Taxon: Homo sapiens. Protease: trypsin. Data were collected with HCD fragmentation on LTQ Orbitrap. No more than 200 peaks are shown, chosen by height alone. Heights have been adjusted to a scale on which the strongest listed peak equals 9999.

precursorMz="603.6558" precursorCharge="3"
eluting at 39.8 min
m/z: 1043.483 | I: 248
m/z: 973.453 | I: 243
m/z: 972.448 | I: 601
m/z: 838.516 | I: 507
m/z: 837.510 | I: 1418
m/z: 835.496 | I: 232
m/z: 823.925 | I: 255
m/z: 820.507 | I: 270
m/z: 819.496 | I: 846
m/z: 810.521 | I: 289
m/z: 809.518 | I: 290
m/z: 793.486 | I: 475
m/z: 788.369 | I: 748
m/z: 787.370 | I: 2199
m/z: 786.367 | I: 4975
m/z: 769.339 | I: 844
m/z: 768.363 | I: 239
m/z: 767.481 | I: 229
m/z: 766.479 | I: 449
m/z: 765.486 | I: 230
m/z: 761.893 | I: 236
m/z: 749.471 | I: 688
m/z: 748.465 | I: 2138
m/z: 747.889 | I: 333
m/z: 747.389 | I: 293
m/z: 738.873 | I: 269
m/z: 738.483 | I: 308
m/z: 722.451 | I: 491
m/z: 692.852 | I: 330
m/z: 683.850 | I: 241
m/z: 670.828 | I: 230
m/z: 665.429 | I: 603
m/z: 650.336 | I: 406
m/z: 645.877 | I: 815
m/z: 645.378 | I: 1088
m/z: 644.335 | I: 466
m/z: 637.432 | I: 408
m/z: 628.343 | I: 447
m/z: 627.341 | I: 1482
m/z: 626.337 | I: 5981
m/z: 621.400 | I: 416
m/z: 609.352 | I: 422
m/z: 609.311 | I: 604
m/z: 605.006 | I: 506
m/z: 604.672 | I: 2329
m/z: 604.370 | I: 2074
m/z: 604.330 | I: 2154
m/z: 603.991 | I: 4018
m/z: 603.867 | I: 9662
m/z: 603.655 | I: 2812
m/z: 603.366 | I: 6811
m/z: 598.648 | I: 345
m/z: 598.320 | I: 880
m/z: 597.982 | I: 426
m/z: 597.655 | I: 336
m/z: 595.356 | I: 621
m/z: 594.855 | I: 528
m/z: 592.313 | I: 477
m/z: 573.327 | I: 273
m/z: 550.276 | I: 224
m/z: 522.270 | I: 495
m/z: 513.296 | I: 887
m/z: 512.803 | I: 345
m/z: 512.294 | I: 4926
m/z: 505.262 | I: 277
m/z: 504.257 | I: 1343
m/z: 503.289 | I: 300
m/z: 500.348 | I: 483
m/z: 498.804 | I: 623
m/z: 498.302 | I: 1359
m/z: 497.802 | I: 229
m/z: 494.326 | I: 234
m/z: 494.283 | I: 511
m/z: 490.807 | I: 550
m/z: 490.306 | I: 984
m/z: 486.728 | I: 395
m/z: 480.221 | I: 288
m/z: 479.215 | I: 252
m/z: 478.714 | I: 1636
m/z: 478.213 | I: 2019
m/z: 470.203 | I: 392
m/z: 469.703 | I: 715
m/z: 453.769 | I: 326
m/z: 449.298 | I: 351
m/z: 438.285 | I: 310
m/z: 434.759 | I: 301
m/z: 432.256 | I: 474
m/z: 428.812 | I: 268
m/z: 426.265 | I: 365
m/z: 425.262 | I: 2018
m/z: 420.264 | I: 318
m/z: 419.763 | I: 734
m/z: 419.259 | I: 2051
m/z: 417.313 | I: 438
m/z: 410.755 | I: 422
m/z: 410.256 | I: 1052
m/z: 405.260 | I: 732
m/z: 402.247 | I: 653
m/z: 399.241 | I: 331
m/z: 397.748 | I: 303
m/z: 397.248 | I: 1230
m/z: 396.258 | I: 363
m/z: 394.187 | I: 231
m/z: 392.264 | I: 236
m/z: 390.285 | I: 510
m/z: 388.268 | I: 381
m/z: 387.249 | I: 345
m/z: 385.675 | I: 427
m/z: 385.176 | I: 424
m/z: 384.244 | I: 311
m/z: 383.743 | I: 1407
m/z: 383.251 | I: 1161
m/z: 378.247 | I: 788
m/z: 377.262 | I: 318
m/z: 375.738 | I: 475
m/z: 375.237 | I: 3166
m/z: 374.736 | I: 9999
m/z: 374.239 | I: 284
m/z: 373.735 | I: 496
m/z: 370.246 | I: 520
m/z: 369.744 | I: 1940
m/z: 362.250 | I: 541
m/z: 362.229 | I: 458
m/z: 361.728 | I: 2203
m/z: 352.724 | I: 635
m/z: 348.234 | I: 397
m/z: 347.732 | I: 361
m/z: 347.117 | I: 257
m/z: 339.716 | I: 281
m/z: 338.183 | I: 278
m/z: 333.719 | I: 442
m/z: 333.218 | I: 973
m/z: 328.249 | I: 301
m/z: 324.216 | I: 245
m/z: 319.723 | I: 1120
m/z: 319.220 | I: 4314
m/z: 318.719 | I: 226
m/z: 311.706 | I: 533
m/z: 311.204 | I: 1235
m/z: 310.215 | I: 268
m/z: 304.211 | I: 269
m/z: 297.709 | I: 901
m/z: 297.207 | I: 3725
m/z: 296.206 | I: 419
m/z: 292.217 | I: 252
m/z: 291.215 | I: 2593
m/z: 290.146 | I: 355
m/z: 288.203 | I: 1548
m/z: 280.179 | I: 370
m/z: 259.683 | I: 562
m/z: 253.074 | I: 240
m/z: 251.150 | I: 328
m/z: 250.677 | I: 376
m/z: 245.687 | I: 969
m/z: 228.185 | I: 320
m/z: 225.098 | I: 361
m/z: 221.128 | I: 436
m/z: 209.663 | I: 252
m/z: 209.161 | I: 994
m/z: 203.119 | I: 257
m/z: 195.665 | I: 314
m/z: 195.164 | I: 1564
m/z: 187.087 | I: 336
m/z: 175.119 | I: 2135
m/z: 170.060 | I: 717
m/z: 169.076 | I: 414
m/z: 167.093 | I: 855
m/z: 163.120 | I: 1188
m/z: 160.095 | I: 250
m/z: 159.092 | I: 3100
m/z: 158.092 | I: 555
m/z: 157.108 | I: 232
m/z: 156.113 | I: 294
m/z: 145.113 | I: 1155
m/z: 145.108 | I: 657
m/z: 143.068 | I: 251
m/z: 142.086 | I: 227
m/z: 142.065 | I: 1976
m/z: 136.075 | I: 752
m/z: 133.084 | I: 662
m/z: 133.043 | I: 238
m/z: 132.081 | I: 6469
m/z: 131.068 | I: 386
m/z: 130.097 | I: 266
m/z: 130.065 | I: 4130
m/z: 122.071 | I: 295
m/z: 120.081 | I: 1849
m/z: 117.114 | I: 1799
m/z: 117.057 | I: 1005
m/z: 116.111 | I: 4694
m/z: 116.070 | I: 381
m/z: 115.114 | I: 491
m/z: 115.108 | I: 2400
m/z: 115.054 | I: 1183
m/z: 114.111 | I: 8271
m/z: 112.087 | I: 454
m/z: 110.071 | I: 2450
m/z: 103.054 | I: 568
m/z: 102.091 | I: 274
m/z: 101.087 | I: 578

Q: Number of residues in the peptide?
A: Number of residues: 12.

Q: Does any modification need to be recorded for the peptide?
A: Yes (an iTRAQ 4-plex tag on the N-terminus, an iTRAQ 4-plex tag on K1 and carbamidomethylation on C7).

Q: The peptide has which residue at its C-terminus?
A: R, arginine.

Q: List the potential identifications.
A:
#1 (itraq4)-K(itraq4)TFTAWC(cam)NSHLR 99%

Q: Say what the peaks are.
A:
175.119 y1
288.203 y2
425.262 y3
512.294 y4
626.337 y5
786.367 y6
972.448 y7
486.728 y7++
1043.483 y8
417.313 b1
209.161 b1++
259.683 b2++
665.429 b3
333.218 b3++
766.479 b4
383.743 b4++
837.510 b5
419.259 b5++
592.313 b7++
692.852 b9++
157.108 y1-H2O
158.092 y1-NH3
494.283 y4-H2O
609.311 y5-NH3
768.363 y6-H2O
769.339 y6-NH3
385.176 y6-NH3++
478.213 y7-NH3++
500.348 b2-H2O
250.677 b2-H2O++
324.216 b3-H2O++
748.465 b4-H2O
374.736 b4-H2O++
819.496 b5-H2O
410.256 b5-H2O++
503.289 b6-H2O++
683.850 b9-H2O++
637.432 a3
809.518 a5
597.655 parent-H2O+++
597.982 parent-NH3+++
603.655 parent+++
225.098 internal SH
251.150 internal HL
338.183 internal SHL
347.117 internal WC(cam)
110.071 imm H
112.087 imm R-NH3
120.081 imm F
133.043 imm C(cam)
159.092 imm W
114.111 reporter
115.108 reporter
115.114 reporter
116.111 reporter
117.114 reporter
160.095 imm W isotope
209.663 b1++ isotope
333.719 b3++ isotope
375.237 b4-H2O++ isotope
375.738 b4-H2O++ 2nd isotope
384.244 b4++ isotope
385.675 y6-NH3++ isotope
410.755 b5-H2O++ isotope
419.763 b5++ isotope
420.264 b5++ 2nd isotope
426.265 y3 isotope
478.714 y7-NH3++ isotope
479.215 y7-NH3++ 2nd isotope
513.296 y4 isotope
598.320 parent-NH3+++ isotope
603.991 parent+++ isotope
604.330 parent+++ 2nd isotope
627.341 y5 isotope
628.343 y5 2nd isotope
749.471 b4-H2O isotope
767.481 b4 isotope
787.370 y6 isotope
788.369 y6 2nd isotope
810.521 a5 isotope
838.516 b5 isotope
973.453 y7 isotope

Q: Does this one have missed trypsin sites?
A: 1 in total, after K1.

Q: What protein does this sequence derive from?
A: Alpha-actinin-1 (ACTN1, P12814), residues 35 to 46 (other genes whose proteins hold it: 3).